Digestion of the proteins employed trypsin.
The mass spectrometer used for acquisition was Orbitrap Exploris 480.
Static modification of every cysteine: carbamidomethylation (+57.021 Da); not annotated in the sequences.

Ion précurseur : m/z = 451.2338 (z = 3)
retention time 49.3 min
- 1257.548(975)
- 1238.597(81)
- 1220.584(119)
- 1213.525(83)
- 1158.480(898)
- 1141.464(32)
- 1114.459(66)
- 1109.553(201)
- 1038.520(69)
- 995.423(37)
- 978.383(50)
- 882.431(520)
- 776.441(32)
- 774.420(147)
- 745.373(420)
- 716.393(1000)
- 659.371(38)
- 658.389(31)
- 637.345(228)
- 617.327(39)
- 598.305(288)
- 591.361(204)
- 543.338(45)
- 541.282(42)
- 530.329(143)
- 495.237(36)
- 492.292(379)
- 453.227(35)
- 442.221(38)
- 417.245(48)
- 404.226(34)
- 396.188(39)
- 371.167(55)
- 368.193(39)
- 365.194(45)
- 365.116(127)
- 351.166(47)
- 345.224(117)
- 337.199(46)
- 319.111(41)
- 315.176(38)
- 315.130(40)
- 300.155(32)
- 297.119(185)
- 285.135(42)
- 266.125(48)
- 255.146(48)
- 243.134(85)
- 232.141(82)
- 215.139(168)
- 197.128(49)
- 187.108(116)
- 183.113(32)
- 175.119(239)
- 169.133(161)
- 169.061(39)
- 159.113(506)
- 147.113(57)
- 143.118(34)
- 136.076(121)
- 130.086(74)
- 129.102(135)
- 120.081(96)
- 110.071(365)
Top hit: LEAGVHFGHQTR
Posterior probability: 99%
Formula: C59H90N20O17
Calculated monoisotopic mass: 1350.6793 Da
Explained intensity: 29%
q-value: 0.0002
Precursor neutral mass: 1350.680 Da
Interpreted peaks: 110.071 immonium H, 120.081 immonium F, 175.119 y1, 215.139 a2, 243.134 b2, 365.194 AGVH internal, 404.226 y3, 541.282 y4, 598.305 y5, 745.373 y6, 882.431 y7, 1038.520 y9, 1109.553 y10, 1220.584 y11-H2O, 1238.597 y11